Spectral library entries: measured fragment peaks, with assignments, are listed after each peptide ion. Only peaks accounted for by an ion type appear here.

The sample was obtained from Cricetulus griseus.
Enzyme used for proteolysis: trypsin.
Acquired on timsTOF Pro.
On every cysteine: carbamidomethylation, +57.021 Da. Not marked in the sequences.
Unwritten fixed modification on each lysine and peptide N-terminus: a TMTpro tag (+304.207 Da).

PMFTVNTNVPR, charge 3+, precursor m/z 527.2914
120.081 100 Imm-F
175.116 17 y1
255.145 3 y2-17
285.158 8 y5-17^2+
305.212 10 intact tag
371.236 8 y3
485.281 5 y4
505.312 11 a2
533.306 36 b2
586.329 8 y5
652.375 6 a3
680.372 17 b3
700.370 14 y6
782.413 4 y7-17
799.443 5 y7
900.494 2 y8
How sure: 99%

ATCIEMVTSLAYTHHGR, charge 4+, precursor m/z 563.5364
110.072 100 Imm-H
136.077 22 Imm-Y
352.170 5 y3-17
369.198 7 y3
376.252 11 b1
459.286 7 b2-18
477.299 12 b2
506.261 5 y4
607.308 9 y5
637.328 26 b3
750.413 10 b4
752.362 4 y6-18
770.368 13 y6
841.409 22 y7
879.455 10 b5
954.481 5 y8
1041.514 7 y9
How sure: 99%

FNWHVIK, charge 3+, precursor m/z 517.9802
110.072 97 Imm-H
120.080 45 Imm-F
159.093 100 Imm-W
305.215 5 intact tag
424.288 7 a1
451.320 7 y1
452.282 17 b1
538.328 11 a2
564.403 9 y2
566.324 43 b2
663.472 3 y3
724.408 20 a3
752.405 10 b3
How sure: 98%

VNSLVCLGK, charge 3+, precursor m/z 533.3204
376.283 5 a1
404.285 13 b1
508.341 36 y2
518.323 46 b2
577.365 25 a3
587.341 32 b3-18
605.356 100 b3
621.422 17 y3
700.427 13 b4-18
718.441 47 b4
781.456 10 y4
How sure: 99%

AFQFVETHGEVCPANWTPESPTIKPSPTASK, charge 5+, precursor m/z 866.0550
110.072 41 Imm-H
120.082 43 Imm-F
159.093 82 Imm-W
199.109 13 internal TP
283.139 5 internal PAN
538.351 6 y2
609.383 6 y3
651.378 9 b3
744.492 9 internal PTIK
798.443 9 b4
807.485 17 y5
897.517 9 b5
991.574 44 y7
996.480 7 b15^2+
1026.557 11 b6
1127.606 7 b7
1321.678 16 b9
1423.853 37 y8
1521.799 6 a11
1522.802 6 y23-18^2+
1549.788 74 b11
1709.818 99 b12
1735.048 34 y11
1822.082 24 y12
1849.922 11 a14
1877.917 41 b14
1951.154 6 y13
1963.965 11 a15
1991.952 58 b15
2048.180 100 y14
2262.063 6 b17-17
How sure: 99%